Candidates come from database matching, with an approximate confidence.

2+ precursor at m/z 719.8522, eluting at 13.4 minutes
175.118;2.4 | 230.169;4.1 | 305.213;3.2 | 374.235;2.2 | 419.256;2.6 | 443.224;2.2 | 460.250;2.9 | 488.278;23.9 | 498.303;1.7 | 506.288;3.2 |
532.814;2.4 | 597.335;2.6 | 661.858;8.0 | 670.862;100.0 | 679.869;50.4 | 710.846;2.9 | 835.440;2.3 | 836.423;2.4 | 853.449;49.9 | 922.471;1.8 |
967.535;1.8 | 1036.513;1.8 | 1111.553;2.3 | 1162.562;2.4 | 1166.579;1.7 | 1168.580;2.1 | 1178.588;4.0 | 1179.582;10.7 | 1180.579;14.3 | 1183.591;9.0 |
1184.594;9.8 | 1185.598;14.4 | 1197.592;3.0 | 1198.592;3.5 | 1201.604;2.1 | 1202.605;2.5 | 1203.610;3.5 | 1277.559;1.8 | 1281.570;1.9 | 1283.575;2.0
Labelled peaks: 175.118: y_1 +R, 460.250: y_4 +PST, 853.449: y_8, 419.256: b_1 +[+304.2071]-N, 443.224: y_4-NH3, 835.440: y_8-H2O, 836.423: y_8-NH3, 922.471: y_9-H3PO4, 488.278: b_2-H3PO4, 670.862: prec-H3PO4++, 710.846: prec-H2O++, 305.213: intact tag
Peptide matches:
1. [+304.2071]-NS[+79.9663]PPQAPSTR | 0.90
Mods: a TMTpro tag on the N-terminus and phosphorylation on S2
Precursor error: -2.7 ppm
Matched intensity: 54%
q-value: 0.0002
Precursor neutral mass: 1437.690 Da

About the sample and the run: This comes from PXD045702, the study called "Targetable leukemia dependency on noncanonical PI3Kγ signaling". organism=Homo sapiens. Conditions of this sample: extract: phosphopeptide enrichment (Fe-NTA). Peptides were produced with trypsin as the protease. Fragmentation by HCD; spectra measured on Orbitrap Fusion Lumos.